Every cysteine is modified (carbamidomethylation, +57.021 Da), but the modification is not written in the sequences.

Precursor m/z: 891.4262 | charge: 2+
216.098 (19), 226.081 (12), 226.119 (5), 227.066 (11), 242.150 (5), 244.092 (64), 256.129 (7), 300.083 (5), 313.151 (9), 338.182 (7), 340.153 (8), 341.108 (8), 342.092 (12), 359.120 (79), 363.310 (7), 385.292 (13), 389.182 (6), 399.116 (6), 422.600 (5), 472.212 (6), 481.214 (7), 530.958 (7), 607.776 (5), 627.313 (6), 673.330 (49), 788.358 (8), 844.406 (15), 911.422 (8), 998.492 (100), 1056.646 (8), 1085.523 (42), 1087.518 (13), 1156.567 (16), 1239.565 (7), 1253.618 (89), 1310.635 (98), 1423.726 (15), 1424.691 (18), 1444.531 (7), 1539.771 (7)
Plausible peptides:
* NEDLGPASPLDSTFYR | 99%
Mods: none | Monoisotopic mass: 1780.8268 Da | Error: +6.2 ppm | Bond coverage: 10 of 15 | From protein: Receptor tyrosine-protein kinase erbB-2 (ERBB2, P04626) | Protein positions: 991-1006 | Organism: Homo sapiens | Precursor neutral mass: 1780.838 Da | Termini: one end was not made by the enzyme
Marked peaks:
998.492 y8
1310.635 y12
1253.618 y11
359.120 b3
244.092 b2
673.330 y5
1085.523 y9
216.098 a2
1156.567 y10
1423.726 y13
342.092 b3-NH3
226.081 b2-H2O
227.066 b2-NH3
313.151 int GPAS
341.108 b3-H2O
788.358 y6
338.182 y2
256.129 int PAS
627.313 y11++
226.119 int GPA

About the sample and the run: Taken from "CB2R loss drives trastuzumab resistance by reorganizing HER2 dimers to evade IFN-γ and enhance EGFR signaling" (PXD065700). Taxon: Homo sapiens. Sample details: strain: HEK293T; material: cells; genotype: HER2 overexpression. Cleaved with trypsin. Instrument and fragmentation method: Q Exactive, HCD.